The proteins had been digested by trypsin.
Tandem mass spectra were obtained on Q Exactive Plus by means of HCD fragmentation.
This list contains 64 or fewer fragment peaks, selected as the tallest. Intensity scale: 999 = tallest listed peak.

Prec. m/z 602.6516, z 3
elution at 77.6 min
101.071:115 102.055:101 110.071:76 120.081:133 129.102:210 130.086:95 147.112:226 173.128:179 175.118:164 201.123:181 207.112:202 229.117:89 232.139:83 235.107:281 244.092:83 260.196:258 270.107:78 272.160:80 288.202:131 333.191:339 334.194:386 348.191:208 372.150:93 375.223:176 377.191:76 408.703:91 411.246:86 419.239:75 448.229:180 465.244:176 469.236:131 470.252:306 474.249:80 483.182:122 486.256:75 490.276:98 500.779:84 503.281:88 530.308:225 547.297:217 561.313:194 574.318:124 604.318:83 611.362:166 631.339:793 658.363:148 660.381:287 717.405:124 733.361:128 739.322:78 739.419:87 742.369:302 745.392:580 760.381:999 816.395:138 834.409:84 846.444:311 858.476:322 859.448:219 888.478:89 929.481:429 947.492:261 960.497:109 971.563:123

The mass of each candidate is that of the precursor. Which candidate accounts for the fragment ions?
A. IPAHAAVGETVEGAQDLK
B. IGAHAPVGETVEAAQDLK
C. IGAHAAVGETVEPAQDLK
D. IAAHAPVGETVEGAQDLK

Answer: A (IPAHAAVGETVEGAQDLK). Matched b and y fragment ions: 17 for A, 6 for B, 5 for C and 15 for D.

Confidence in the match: 99%
What each peak is: 760.381 y7; 631.339 y6; 929.481 b10-H2O; 846.444 b9; 742.369 y7-H2O; 660.381 b7; 947.492 b10; 260.196 y2; 147.112 y1; 859.448 y8; 547.297 int(PAHAAV); 129.102 y1-H2O; 561.313 b6; 201.123 int(TV); 448.229 int(PAHAA); 173.128 int(TV-CO); 375.223 y3; 465.244 b10-H2O(2+); 717.405 b8; 574.318 y5; 101.071 imm. Q; 960.497 y9; 102.055 imm. E; 490.276 b5; 130.086 y1-NH3; 372.150 int(GAQD); 229.117 int(VE); 503.281 y4; 244.092 int(QD); 474.249 b10(2+); 377.191 int(PAHA); 110.071 imm. H; 486.256 y4-NH3; 419.239 b4